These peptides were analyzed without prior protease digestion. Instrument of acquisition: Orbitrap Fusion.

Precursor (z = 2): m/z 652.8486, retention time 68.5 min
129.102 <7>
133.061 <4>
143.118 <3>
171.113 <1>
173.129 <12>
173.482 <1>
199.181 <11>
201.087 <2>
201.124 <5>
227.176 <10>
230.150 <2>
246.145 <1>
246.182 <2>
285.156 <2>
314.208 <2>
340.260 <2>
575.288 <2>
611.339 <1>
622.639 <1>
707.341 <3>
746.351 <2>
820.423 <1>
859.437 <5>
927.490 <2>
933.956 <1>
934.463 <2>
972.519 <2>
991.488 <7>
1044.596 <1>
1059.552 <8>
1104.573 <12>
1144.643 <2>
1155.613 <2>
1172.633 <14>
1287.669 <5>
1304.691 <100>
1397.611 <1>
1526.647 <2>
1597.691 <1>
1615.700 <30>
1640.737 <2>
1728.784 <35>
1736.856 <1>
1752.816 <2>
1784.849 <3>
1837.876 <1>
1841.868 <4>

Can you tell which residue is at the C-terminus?
N = asparagine.

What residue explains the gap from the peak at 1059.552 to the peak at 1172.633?
The residue matching the gap of 113.081 is leucine or isoleucine (L/I), residue mass 113.084.

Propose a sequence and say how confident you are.
SILGNLKDM[+15.9949]ALN [99%]

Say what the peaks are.
- precursor, 1304.69
- b11, 1172.63
- y10, 1104.57
- a2, 173.13
- b10, 1059.55
- y9, 991.49
- b2, 201.12
- y1, 133.06
- y6, 707.34
- y8, 934.46
- a11, 1144.64
- internal LGN, 285.16
- b3, 314.21
- b11-17, 1155.61
- y9-64, 927.49
- y2, 246.15
- y7, 820.42

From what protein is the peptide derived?
Synaptosomal-associated protein 23 (SNAP23, O00161), residues 161 to 172.

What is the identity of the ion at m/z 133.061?
Identity of m/z 133.061: y1 - the last residue (N), charge 1+.

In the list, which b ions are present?
b2, b3, b10 and b11.

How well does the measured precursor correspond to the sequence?
Calculated m/z: 652.8476; error: +1.6 ppm.